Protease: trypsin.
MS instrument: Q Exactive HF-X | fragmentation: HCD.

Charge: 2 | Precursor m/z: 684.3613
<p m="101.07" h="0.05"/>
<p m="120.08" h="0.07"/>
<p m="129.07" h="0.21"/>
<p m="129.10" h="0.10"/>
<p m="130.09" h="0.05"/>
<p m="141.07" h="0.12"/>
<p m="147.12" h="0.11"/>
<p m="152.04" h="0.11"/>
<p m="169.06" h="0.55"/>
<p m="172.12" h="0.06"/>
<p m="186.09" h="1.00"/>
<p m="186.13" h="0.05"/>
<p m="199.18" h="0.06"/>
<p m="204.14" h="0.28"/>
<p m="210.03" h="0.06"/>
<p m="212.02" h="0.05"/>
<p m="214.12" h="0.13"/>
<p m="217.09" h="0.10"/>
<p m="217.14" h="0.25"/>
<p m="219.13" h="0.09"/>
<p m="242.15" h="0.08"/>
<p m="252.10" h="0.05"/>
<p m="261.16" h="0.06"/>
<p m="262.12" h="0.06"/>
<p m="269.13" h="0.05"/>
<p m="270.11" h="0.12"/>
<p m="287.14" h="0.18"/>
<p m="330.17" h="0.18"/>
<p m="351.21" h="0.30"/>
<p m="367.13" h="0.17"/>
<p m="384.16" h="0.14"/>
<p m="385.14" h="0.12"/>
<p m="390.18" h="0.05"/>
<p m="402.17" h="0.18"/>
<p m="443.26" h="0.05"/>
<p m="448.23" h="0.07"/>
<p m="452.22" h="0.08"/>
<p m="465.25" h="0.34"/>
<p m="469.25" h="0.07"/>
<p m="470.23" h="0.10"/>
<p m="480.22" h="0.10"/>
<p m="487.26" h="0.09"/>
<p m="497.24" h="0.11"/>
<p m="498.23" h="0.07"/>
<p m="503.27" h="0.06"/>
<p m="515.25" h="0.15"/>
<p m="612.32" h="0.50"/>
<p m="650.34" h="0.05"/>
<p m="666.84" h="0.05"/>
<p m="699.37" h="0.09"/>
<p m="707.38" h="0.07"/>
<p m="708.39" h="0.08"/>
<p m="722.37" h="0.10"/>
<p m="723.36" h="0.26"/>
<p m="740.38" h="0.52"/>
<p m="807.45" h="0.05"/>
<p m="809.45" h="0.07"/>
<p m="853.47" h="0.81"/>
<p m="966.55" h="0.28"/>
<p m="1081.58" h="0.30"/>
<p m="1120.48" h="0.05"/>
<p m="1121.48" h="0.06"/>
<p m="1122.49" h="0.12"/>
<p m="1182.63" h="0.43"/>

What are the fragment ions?
186.09 = b2 | 853.47 = y7 | 169.06 = b2-NH3 | 740.38 = y6 | 612.32 = y5 | 1182.63 = y10 | 465.25 = y4 | 351.21 = y3 | 1081.58 = y9 | 204.14 = y2 | 966.55 = y8 | 723.36 = y6-NH3 | 330.17 = int(TDI) | 287.14 = b3 | 402.17 = b4 | 515.25 = b5 | 384.16 = b4-H2O | 270.11 = b3-NH3 | 385.14 = b4-NH3 | 147.12 = y1 | 497.24 = b5-H2O | 217.09 = int(TD) | 129.10 = y1-H2O | 487.26 = a5 | 242.15 = int(IQ) | 448.23 = y4-NH3 | 498.23 = b5-NH3 | 120.08 = immonium F | 503.27 = int(IQFN) | 262.12 = int(FN) | 101.07 = immonium Q | 443.26 = int(TDII) | 390.18 = int(QFN) | 186.13 = y2-H2O | 269.13 = b3-H2O | 130.09 = y1-NH3

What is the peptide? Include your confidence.
GQTDIIQFNFGK - secure

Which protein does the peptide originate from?
ABC transporter permease (CKN69_12500, A0A2R8A252, Carnobacterium divergens), residues 124 to 135.